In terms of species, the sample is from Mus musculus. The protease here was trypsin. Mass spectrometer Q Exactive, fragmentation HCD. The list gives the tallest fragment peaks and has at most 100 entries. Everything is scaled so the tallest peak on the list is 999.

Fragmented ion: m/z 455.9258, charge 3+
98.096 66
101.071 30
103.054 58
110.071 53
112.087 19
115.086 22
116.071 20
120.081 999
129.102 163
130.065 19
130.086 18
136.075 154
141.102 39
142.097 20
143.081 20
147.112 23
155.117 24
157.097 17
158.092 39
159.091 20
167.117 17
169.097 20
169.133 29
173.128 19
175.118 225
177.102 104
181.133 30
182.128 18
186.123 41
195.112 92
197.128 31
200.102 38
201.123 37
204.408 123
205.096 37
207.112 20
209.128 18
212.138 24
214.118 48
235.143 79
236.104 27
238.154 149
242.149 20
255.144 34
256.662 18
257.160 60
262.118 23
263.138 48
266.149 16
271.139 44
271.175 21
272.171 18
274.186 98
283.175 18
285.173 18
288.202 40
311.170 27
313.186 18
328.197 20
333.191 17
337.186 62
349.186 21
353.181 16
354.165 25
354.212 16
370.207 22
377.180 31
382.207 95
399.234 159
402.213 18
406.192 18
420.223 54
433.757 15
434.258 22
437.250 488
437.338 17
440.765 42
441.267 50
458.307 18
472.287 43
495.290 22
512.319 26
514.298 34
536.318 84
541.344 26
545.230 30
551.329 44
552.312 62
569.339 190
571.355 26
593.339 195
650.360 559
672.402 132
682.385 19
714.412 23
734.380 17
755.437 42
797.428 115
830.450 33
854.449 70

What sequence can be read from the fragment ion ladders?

Precursor neutral mass is 1364.756 Da (m/z 455.9258, charge state 3+).

y series | from C-terminus | start H2O + H+ (19.018):
y1 175.118: +156.100 = R
y2 274.186: +99.068 = V
y3 437.250: +163.064 = Y
y4 536.318: +99.068 = V
y5 593.339: +57.021 = G
y6 650.360: +57.021 = G
y7 797.428: +147.068 = F
y8 854.449: +57.021 = G
The whole peptide (MH+) lies 511.31 above the last y ion, matching a gap (residues unknown)

b series | from N-terminus | start H+ (1.007):
b(n) 271.175: +270.168 = a gap (residues unknown)
b(n) 399.234: +128.059 = Q
b(n) 512.319: +113.085 = L/I
b(n) 569.339: +57.020 = G
b(n) 830.450: +261.111 = tentatively F + N, order unknown

Putting the steps together: [270.168 Da]QLGFGGVYVR. This is not a full sequence. Leu and Ile weigh the same, so both are written L.

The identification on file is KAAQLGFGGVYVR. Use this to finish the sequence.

270.168 Da is KAA, whose residues add up to 270.169.
Whole peptide: calculated 1364.756 Da, measured 1364.756.

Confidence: 0.99
Ions assigned: 101.071 -> imm(Q) | 112.087 -> imm(R-NH3) | 115.086 -> internal-AA-CO | 120.081 -> imm(F) | 129.102 -> internal-GV-CO | 136.075 -> imm(Y) | 143.081 -> internal-AA | 157.097 -> internal-GV | 158.092 -> y1-NH3 | 175.118 -> y1 | 177.102 -> internal-GF-CO | 182.128 -> b2-H2O | 200.102 -> internal-AQ | 205.096 -> internal-GF | 214.118 -> internal-GGV | 235.143 -> internal-VY-CO | 242.149 -> internal-QL | 256.662 -> b5++ | 257.160 -> y2-NH3 | 262.118 -> internal-GFG | 263.138 -> internal-VY | 271.139 -> internal-AAQ | 271.175 -> b3 | 274.186 -> y2 | 285.173 -> b6++ | 313.186 -> internal-AQL | 370.207 -> internal-AQLG | 377.180 -> internal-GGVY | 382.207 -> b4-NH3 | 399.234 -> b4 | 420.223 -> y3-NH3 | 437.250 -> y3 | 495.290 -> b5-NH3 | 512.319 -> b5 | 536.318 -> y4 | 541.344 -> a6 | 551.329 -> b6-H2O | 552.312 -> b6-NH3 | 569.339 -> b6 | 593.339 -> y5 | 650.360 -> y6 | 797.428 -> y7 | 830.450 -> b9 | 854.449 -> y8